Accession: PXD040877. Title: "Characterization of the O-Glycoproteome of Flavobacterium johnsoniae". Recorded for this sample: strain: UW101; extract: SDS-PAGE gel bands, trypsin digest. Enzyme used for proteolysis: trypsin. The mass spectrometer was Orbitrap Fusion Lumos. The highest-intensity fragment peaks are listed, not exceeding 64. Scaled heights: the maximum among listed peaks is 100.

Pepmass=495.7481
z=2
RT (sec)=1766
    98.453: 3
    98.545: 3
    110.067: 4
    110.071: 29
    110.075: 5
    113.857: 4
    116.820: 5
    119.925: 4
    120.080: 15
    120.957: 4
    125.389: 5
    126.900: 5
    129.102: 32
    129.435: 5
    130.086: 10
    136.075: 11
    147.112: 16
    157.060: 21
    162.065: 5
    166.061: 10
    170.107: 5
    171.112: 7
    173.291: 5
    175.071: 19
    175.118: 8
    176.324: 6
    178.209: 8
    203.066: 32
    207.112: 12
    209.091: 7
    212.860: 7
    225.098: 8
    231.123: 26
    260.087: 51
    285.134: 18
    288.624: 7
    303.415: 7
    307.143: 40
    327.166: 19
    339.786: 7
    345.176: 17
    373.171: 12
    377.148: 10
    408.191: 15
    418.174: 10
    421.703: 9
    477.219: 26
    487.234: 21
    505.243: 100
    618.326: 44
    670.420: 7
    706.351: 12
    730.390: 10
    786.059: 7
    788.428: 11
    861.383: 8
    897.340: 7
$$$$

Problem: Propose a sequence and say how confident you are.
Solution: SDGLLPTC(cam)K
Reliability: 99%

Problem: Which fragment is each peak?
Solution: 129.102 is y1-18 | 130.086 is y1-17 | 147.112 is y1 | 171.112 is internal-GL | 175.071 is a2 | 203.066 is b2 | 260.087 is b3 | 307.143 is y2 | 345.176 is a4 | 373.171 is b4 | 408.191 is y3 | 487.234 is prec-17(2+) | 505.243 is y4 | 618.326 is y5 | 788.428 is y7

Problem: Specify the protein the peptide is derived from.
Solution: Nucleoside recognition domain protein (Fjoh_0879, A5FLK4), residues 97 to 105.

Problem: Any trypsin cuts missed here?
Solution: It has none.